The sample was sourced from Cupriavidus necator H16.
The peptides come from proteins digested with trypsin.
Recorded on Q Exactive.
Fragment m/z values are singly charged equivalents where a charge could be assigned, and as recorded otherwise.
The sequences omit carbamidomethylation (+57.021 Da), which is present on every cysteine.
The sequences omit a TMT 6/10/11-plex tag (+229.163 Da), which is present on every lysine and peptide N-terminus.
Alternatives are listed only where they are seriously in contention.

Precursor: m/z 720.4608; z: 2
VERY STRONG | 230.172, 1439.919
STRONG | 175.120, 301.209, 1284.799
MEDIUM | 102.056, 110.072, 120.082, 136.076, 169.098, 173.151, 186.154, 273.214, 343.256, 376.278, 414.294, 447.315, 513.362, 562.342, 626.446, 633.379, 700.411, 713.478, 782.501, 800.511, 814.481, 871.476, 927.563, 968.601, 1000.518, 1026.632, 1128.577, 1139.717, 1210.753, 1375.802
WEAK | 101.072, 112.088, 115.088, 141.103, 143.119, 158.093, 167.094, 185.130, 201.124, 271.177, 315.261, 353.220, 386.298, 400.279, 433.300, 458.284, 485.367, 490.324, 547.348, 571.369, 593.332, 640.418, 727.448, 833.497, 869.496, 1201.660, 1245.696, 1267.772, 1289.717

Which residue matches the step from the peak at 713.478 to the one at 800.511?
Gap of 87.033 observed, consistent with residue mass 87.032 for serine (S).

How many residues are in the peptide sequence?
Residue count: 12.

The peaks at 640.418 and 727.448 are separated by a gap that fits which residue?
A residue mass of 87.032, that of serine (S), matches the observed gap of 87.030.

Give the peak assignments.
y(1) +R	175.120
y(6)	640.418
y(7) +S	727.448
y(8) +S	814.481
y(9) +L	927.563
y(10) +V	1026.632
y(11) +L	1139.717
b(1) +A	301.209
b(2) +L	414.294
b(3) +V	513.362
b(4) +L	626.446
b(5) +S	713.478
b(6) +S	800.511
b(8) +PA	968.601
y(1)-NH3	158.093
y(2)-NH3	271.177
b(6)-H2O	782.501
a(1)	273.214
a(2)	386.298
a(3)	485.367
p	1439.919
internal PALA	353.220
imm R-NH3	112.088
whole tag	230.172

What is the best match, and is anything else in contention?
1. ALVLSSPALALR - 99%